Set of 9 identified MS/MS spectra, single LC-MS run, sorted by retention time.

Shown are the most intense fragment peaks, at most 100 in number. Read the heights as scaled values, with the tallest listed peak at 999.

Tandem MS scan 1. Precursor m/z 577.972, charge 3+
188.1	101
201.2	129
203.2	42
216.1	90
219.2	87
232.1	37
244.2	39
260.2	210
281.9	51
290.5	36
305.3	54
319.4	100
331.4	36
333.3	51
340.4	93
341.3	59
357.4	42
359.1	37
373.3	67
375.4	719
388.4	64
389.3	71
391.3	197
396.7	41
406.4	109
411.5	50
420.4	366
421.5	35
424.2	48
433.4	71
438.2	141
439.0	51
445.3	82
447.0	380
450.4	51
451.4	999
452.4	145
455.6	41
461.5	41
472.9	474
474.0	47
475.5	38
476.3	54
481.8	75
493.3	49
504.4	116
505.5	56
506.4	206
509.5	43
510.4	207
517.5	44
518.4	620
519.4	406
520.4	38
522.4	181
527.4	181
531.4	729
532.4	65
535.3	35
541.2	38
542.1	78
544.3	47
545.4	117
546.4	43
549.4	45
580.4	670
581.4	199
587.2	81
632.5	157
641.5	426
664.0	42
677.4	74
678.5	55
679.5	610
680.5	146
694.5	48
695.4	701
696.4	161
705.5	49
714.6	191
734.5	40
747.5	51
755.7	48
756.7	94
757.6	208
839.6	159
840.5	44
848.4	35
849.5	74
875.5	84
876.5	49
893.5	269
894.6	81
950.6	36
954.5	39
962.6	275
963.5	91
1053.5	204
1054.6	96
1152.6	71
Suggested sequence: (itraq8)-TSSDPTC(cam)VEK(itraq8)
Est. probability: 0.99
Monoisotopic mass: 1730.8970 Da | Bonds covered: 7 of 9 | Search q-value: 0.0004
Explained peaks:
- y3++, 340.4
- b5++, 396.7
- b1, 406.4
- y4++, 420.4
- y1-H2O, 433.4
- b6++, 447.0
- y1, 451.4
- y1 isotope, 452.4
- b2, 493.3
- y6-H2O++, 510.4
- b7-H2O++, 518.4
- b7++, 527.4
- y2 or b3, 580.4
- b9-H2O++, 632.5
- b9++, 641.5
- y9++, 664.0
- b4-H2O, 677.4
- y3, 679.5
- y3 isotope, 680.5
- b4, 695.4
- b4 isotope, 696.4
- y4, 839.6
- y4 isotope, 840.5
- b6-H2O, 875.5
- b6-H2O isotope, 876.5
- b6, 893.5
- b6 isotope, 894.6
- b7, 1053.5
- b7 isotope, 1054.6

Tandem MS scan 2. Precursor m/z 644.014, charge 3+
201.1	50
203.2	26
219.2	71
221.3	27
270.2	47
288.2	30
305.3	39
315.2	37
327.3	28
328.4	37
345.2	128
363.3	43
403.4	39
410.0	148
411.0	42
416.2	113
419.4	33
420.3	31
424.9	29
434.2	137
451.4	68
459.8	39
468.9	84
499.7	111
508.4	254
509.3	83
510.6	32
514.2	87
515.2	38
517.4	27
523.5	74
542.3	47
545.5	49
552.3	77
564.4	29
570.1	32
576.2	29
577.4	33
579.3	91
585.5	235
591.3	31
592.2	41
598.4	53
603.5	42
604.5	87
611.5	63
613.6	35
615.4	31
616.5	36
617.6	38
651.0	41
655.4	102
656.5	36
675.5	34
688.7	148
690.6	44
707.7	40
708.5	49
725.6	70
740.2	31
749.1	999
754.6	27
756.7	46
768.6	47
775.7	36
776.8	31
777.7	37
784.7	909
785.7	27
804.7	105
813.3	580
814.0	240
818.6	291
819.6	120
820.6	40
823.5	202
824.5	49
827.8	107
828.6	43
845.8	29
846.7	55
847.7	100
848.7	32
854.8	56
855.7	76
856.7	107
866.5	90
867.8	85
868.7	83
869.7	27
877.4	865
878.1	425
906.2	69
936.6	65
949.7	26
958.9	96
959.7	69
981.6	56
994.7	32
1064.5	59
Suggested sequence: (itraq8)-NTTSDLQK(itraq8)AGEGT
Est. probability: 0.99
Monoisotopic mass: 1929.0265 Da | Bonds covered: 10 of 12 | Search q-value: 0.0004
Explained peaks:
- y4-H2O, 345.2
- y4, 363.3
- y5-H2O, 416.2
- b1, 419.4
- y5, 434.2
- b6++, 468.9
- y10++, 655.4
- b4, 708.5
- b8++, 749.1
- b9++, 784.7
- b10++, 813.3
- b5, 823.5
- b5 isotope, 824.5
- y6, 866.5
- b11++, 877.4
- b6, 936.6
- y7, 994.7
- b7, 1064.5

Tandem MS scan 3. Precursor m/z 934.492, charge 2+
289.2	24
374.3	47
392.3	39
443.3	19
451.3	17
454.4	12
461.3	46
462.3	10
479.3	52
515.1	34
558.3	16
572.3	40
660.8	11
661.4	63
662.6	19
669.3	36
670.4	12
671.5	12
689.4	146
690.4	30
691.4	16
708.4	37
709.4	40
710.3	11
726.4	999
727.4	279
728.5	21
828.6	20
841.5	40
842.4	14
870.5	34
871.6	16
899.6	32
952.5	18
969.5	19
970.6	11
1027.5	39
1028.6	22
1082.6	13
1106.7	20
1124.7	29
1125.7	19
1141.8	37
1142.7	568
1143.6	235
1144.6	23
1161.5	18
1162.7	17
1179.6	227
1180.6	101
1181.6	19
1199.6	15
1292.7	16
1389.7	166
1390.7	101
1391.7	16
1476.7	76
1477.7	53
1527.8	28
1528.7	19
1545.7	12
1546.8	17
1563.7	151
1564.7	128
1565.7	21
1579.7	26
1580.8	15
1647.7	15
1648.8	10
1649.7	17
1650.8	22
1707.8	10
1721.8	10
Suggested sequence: (itraq8)-SSPLPLQDGPGPEGGR
Est. probability: 0.99
Monoisotopic mass: 1866.9742 Da | Bonds covered: 10 of 15 | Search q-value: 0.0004
Explained peaks:
- y3, 289.2
- b1, 392.3
- b2-H2O, 461.3
- b2-H2O isotope, 462.3
- b2, 479.3
- y5, 515.1
- y6, 572.3
- a4, 661.4
- y7, 669.3
- y7 isotope, 670.4
- b4, 689.4
- b4 isotope, 690.4
- y8-H2O, 708.4
- y8-NH3, 709.4
- y8-NH3 isotope, 710.3
- y8, 726.4
- y8 isotope, 727.4
- y9, 841.5
- y9 isotope, 842.4
- b6, 899.6
- b7, 1027.5
- b7 isotope, 1028.6
- b8-H2O, 1124.7
- b8, 1142.7
- b8 isotope, 1143.6
- y12, 1179.6
- y12 isotope, 1180.6
- b9, 1199.6
- y14, 1389.7
- y14 isotope, 1390.7
- y15, 1476.7
- y15 isotope, 1477.7
- b13, 1579.7
- b13 isotope, 1580.8

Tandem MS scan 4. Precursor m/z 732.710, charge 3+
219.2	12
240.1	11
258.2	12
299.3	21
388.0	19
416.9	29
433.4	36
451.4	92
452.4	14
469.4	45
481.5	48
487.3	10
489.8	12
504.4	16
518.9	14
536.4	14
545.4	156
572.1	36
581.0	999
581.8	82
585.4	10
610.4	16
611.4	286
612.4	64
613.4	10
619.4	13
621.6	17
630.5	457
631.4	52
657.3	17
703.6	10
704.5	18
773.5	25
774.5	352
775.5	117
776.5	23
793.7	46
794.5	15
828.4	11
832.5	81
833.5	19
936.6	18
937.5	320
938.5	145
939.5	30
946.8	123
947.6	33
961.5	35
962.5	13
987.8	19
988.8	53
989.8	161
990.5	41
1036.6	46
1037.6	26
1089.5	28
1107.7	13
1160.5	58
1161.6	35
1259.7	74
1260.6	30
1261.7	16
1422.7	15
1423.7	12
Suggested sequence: (itraq8)-QADNVEQAVYYC(cam)K(itraq8)
Est. probability: 0.99
Monoisotopic mass: 2195.1142 Da | Bonds covered: 8 of 12 | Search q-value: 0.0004
Explained peaks:
- b5++, 416.9
- y1, 451.4
- y1 isotope, 452.4
- y4++, 469.4
- b6++, 481.5
- b7++, 545.4
- b8-H2O++, 572.1
- b8++, 581.0
- y2, 611.4
- y2 isotope, 612.4
- b9++, 630.5
- y3, 774.5
- y3 isotope, 775.5
- b11++, 793.7
- b5, 832.5
- b5 isotope, 833.5
- y4, 937.5
- y4 isotope, 938.5
- b6, 961.5
- b6 isotope, 962.5
- y5, 1036.6
- y5 isotope, 1037.6
- b7, 1089.5
- b9, 1259.7
- b9 isotope, 1260.6
- b10, 1422.7
- b10 isotope, 1423.7

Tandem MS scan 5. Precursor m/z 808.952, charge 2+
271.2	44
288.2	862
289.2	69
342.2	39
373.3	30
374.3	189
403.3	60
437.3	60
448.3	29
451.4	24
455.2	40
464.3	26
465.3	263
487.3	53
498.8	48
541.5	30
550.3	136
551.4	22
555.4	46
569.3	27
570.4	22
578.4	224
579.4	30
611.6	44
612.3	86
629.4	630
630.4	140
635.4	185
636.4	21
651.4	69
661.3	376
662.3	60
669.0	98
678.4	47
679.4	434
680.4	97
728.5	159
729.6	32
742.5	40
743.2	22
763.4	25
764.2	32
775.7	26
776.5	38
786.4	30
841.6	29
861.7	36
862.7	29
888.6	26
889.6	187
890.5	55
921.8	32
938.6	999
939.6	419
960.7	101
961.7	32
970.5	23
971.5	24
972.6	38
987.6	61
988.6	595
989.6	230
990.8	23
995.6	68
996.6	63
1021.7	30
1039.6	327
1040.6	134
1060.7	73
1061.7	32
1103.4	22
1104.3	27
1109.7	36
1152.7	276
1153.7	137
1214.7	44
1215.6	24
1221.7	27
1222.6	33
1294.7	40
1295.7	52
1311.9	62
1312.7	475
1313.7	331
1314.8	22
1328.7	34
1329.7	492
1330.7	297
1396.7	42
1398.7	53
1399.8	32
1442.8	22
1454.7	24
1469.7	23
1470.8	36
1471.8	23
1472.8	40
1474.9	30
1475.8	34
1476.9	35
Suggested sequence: (itraq8)-C(cam)LTPLVPEDLR
Est. probability: 0.99
Monoisotopic mass: 1615.8910 Da | Bonds covered: 9 of 10 | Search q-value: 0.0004
Explained peaks:
- y2-NH3, 271.2
- y2, 288.2
- y3, 403.3
- a1, 437.3
- b1, 465.3
- a2, 550.3
- b2, 578.4
- b2 isotope, 579.4
- y5-NH3, 612.3
- y5, 629.4
- y5 isotope, 630.4
- a3, 651.4
- b3-H2O, 661.3
- b3-H2O isotope, 662.3
- b3, 679.4
- b3 isotope, 680.4
- y6, 728.5
- y6 isotope, 729.6
- b4, 776.5
- y7, 841.6
- b5, 889.6
- b5 isotope, 890.5
- y8, 938.6
- y8 isotope, 939.6
- a6, 960.7
- b6, 988.6
- b6 isotope, 989.6
- y9, 1039.6
- y9 isotope, 1040.6
- y10, 1152.7
- y10 isotope, 1153.7
- b8, 1214.7
- b8 isotope, 1215.6
- b9, 1329.7
- b9 isotope, 1330.7
- b10, 1442.8

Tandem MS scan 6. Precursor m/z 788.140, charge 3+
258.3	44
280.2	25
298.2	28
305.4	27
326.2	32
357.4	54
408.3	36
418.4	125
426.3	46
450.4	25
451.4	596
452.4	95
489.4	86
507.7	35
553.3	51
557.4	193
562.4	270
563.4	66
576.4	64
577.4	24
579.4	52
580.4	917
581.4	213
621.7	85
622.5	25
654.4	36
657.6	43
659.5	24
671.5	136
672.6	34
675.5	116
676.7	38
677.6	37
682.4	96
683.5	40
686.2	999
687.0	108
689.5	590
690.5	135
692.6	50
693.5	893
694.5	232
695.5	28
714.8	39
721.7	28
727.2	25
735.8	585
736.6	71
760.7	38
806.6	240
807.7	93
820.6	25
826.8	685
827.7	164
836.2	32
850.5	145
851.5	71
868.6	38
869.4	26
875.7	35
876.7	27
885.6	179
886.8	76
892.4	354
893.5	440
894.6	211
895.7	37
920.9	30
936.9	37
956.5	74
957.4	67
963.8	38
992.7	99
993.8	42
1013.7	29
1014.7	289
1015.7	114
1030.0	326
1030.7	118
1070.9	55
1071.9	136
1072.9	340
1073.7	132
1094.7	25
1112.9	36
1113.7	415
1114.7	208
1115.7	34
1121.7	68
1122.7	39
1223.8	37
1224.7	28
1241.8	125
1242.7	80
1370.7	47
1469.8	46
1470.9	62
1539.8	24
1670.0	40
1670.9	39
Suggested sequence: (itraq8)-IASLPVEVQEVSLLEK(itraq8)
Est. probability: 0.99
Monoisotopic mass: 2361.3980 Da | Bonds covered: 14 of 15 | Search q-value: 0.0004
Explained peaks:
- b1, 418.4
- y1, 451.4
- y1 isotope, 452.4
- b2, 489.4
- b8++, 557.4
- y2-H2O, 562.4
- b3, 576.4
- b3 isotope, 577.4
- y2, 580.4
- y2 isotope, 581.4
- b9++, 621.7
- b4-H2O, 671.5
- b4-H2O isotope, 672.6
- b10++, 686.2
- b4, 689.5
- b4 isotope, 690.5
- y3, 693.5
- y3 isotope, 694.5
- b11++, 735.8
- y4, 806.6
- y4 isotope, 807.7
- b13-H2O++, 826.8
- y5-H2O, 875.7
- b6, 885.6
- b6 isotope, 886.8
- b14++, 892.4
- y5, 893.5
- y5 isotope, 894.6
- y6, 992.7
- y6 isotope, 993.8
- b7, 1014.7
- b7 isotope, 1015.7
- b8, 1113.7
- b8 isotope, 1114.7
- y7, 1121.7
- y7 isotope, 1122.7
- b9-H2O, 1223.8
- b9-H2O isotope, 1224.7
- b9, 1241.8
- b9 isotope, 1242.7
- b11, 1469.8
- b13, 1670.0
- b13 isotope, 1670.9

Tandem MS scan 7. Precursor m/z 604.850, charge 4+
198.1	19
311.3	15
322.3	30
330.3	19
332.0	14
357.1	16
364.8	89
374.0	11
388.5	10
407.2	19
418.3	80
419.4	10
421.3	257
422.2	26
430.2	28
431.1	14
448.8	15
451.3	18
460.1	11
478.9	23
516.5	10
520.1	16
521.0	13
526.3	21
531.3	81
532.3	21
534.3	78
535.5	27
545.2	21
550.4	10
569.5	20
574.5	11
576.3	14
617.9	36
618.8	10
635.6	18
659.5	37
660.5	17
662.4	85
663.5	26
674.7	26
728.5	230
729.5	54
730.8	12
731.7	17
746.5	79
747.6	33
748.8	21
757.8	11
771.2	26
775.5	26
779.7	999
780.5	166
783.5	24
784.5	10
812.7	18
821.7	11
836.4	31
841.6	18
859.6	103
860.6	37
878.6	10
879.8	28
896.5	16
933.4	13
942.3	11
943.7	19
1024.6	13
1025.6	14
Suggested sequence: (itraq8)-LLGASLPLLSDEQLQLVM(ox)R
Est. probability: 0.99
Monoisotopic mass: 2415.3714 Da | Bonds covered: 12 of 18 | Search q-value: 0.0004
Explained peaks:
- y2, 322.3
- b1, 418.3
- b1 isotope, 419.4
- y3, 421.3
- y3 isotope, 422.2
- b2, 531.3
- b2 isotope, 532.3
- y4, 534.3
- y4 isotope, 535.5
- y10++, 617.9
- b4, 659.5
- b4 isotope, 660.5
- y5, 662.4
- y5 isotope, 663.5
- y11++, 674.7
- b5-H2O, 728.5
- b5-H2O isotope, 729.5
- b5, 746.5
- b5 isotope, 747.6
- y6, 775.5
- y13++, 779.7
- b6, 859.6
- b6 isotope, 860.6

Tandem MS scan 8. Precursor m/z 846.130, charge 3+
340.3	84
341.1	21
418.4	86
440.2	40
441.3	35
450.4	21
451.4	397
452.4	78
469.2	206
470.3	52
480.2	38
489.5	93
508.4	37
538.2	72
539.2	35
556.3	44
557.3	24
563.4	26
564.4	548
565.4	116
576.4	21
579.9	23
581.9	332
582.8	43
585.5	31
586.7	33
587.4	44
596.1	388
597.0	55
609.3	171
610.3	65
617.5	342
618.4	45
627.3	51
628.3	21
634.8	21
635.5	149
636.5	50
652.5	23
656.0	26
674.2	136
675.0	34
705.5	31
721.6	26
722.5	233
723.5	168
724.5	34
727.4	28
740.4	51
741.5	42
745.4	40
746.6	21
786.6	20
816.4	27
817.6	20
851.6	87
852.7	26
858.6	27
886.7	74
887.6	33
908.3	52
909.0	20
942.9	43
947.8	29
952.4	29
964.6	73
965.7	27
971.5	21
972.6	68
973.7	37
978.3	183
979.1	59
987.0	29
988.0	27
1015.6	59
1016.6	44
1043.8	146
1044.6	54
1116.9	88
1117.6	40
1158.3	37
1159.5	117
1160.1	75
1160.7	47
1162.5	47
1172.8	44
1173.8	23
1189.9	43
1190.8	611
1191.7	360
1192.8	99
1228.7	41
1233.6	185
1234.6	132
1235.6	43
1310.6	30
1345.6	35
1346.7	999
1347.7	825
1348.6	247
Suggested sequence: (itraq8)-LASFYEM(ox)AIPEIESAIK(itraq8)
Est. probability: 0.99
Monoisotopic mass: 2535.3756 Da | Bonds covered: 14 of 16 | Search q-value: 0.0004
Explained peaks:
- b1, 418.4
- y1, 451.4
- y1 isotope, 452.4
- b2, 489.5
- y2, 564.4
- y2 isotope, 565.4
- b3, 576.4
- b7++, 581.9
- y8++, 596.1
- b8++ or y3-H2O, 617.5
- y3, 635.5
- y3 isotope, 636.5
- y9++, 652.5
- b9++, 674.2
- y4, 722.5
- y5, 851.6
- y5 isotope, 852.7
- b5, 886.7
- b5 isotope, 887.6
- y6, 964.6
- y6 isotope, 965.7
- b15-H2O++, 978.3
- b6, 1015.6
- b6 isotope, 1016.6
- b16++, 1043.8
- y8, 1190.8
- y8 isotope, 1191.7
- b8, 1233.6
- b8 isotope, 1234.6
- b9, 1346.7
- b9 isotope, 1347.7

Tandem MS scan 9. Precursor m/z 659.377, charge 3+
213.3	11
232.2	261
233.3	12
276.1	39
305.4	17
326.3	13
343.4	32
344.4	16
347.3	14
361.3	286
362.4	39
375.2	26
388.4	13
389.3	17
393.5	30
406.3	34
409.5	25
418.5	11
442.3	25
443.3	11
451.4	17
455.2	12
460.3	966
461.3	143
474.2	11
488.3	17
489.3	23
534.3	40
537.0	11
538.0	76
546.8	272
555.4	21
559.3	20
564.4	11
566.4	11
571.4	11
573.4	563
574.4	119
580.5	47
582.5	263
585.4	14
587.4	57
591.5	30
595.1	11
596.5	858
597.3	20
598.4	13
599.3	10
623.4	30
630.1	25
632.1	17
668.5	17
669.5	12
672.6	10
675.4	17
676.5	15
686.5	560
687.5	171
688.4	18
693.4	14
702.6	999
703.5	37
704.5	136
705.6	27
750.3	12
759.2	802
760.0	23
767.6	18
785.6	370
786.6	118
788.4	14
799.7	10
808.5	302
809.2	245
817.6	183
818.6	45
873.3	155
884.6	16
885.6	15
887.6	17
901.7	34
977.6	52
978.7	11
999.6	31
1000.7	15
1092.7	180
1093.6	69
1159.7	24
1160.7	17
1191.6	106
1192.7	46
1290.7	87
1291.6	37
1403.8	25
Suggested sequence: (itraq8)-TQGLLC(cam)DVVILVEGR
Est. probability: 0.99
Monoisotopic mass: 1975.1079 Da | Bonds covered: 14 of 14 | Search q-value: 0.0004
Explained peaks:
- y2, 232.2
- y3, 361.3
- y3 isotope, 362.4
- y7++, 393.5
- b1, 406.3
- y4-H2O, 442.3
- y4, 460.3
- y4 isotope, 461.3
- b2, 534.3
- b7-H2O++, 538.0
- b7++, 546.8
- y5-H2O, 555.4
- y5, 573.4
- y10++, 580.5
- b8-H2O++, 587.4
- b3, 591.5
- b8++, 596.5
- y6, 686.5
- b10++, 702.6
- b4, 704.5
- b4 isotope, 705.6
- b11++, 759.2
- y7, 785.6
- y7 isotope, 786.6
- b12++, 808.5
- b5, 817.6
- b5 isotope, 818.6
- b13++, 873.3
- y8, 884.6
- b14++, 901.7
- b6, 977.6
- b6 isotope, 978.7
- y9, 999.6
- y9 isotope, 1000.7
- b7, 1092.7
- b7 isotope, 1093.6
- y10, 1159.7
- y10 isotope, 1160.7
- b8, 1191.6
- b8 isotope, 1192.7
- b9, 1290.7
- b9 isotope, 1291.6
- b10, 1403.8

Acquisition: Taxonomy: Rattus rattus. Experimental condition: material: INS-1E insulinoma cells; strain: INS-1E. The proteins underwent trypsin digestion. Fragmentation was carried out by CID, with LTQ Orbitrap Velos as the instrument. Fragment m/z values are accurate only to about 0.5.